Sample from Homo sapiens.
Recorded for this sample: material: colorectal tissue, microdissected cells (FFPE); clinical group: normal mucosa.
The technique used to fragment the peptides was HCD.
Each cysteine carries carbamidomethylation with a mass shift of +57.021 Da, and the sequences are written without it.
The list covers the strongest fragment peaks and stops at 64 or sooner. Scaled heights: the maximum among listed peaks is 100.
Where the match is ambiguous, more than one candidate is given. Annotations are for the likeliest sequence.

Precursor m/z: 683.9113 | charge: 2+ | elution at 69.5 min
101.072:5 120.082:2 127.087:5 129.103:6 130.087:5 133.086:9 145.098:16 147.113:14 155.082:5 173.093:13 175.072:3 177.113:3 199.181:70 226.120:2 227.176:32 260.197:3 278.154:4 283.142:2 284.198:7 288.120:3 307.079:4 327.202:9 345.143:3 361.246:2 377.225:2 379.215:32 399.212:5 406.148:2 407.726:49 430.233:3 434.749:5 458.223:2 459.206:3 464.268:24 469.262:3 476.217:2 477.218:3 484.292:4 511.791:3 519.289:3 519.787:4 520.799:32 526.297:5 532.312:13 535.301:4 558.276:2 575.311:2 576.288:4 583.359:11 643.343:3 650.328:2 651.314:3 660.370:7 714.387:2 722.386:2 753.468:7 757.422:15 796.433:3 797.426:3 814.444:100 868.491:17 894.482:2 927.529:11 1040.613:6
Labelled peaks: 147.113 -> y(1)+ | 260.197 -> y(2)+ | 361.246 -> y(3)+ | 532.312 -> y(5)+ | 660.370 -> y(6)+ | 757.422 -> y(7)+ | 379.215 -> y(7)++ | 814.444 -> y(8)+ | 407.726 -> y(8)++ | 927.529 -> y(9)+ | 464.268 -> y(9)++ | 1040.613 -> y(10)+ | 327.202 -> b(3)+ | 129.103 -> y(1)-H2O+ | 130.087 -> y(1)-NH3+ | 643.343 -> y(6)-NH3+ | 796.433 -> y(8)-H2O+ | 399.212 -> y(8)-NH3++ | 127.087 -> internal GP-CO | 155.082 -> internal GP | 199.181 -> internal IL-CO | 226.120 -> internal PQ | 227.176 -> internal IL | 283.142 -> internal GPQ | 284.198 -> internal ILG | 101.072 -> imm. Q
Rank 1: [Acetyl]-VGKILGPQGNTIK
ID confidence: 98%
Mods: acetylation on the N-terminus; Chemical formula: C61H107N17O18; Theoretical neutral mass: 1365.7980 Da; Backbone bonds with an ion: 9 of 12; Organism: Homo sapiens; Observed mass: 1365.808 Da